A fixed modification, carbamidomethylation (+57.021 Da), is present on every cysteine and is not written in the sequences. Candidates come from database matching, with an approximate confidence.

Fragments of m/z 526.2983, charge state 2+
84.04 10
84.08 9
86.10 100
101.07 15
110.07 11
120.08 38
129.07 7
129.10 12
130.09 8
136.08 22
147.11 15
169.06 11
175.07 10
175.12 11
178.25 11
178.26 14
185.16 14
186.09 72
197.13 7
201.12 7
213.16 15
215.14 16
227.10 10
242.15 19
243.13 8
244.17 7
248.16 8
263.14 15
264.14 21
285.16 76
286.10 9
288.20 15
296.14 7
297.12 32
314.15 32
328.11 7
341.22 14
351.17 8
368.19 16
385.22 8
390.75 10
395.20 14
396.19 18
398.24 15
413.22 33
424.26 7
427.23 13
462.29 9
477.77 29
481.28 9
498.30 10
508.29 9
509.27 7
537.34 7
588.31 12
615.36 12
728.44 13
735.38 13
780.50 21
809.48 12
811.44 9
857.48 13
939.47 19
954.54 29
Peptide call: PPEIQLAQR (probable, 85%)
Formula: C46H78N14O14
Precursor mass error: -0.1 ppm
Intensity explained: 21%
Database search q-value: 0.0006
From protein: Ribosomal RNA processing protein 1 homolog A (RRP1, P56182)
Location: 8-16
Measured neutral mass: 1050.582 Da
Order not fixed by the main ion series: Q5-Q8
Annotated peaks: 175.12: y1, 615.36: y5, 728.44: y6, 857.48: y7, 954.54: y8, 477.77: y8++, 84.04: imm E-H2O, 86.10: imm L/I, 101.07: imm Q

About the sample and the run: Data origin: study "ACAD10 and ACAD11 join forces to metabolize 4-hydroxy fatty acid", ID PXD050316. Species of origin: Homo sapiens. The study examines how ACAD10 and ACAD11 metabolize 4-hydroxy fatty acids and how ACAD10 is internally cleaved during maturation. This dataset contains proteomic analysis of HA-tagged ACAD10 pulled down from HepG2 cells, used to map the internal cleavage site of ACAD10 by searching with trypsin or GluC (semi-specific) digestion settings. HA/SBP-tagged ACAD10 affinity-purified from HepG2 lysate with anti-HA or streptavidin beads; S-Trap digestion with trypsin/LysC; nano-LC reversed-phase C18 gradient; Orbitrap Fusion Lumos DDA with HCD, Orbitrap MS1/MS2; Proteome Discoverer Sequest search. The sample: material: cell lysate affinity pull-down; extract: anti-HA pull-down. The peptides come from proteins digested with trypsin. Acquisition details: instrument Orbitrap Fusion Lumos, fragmentation HCD.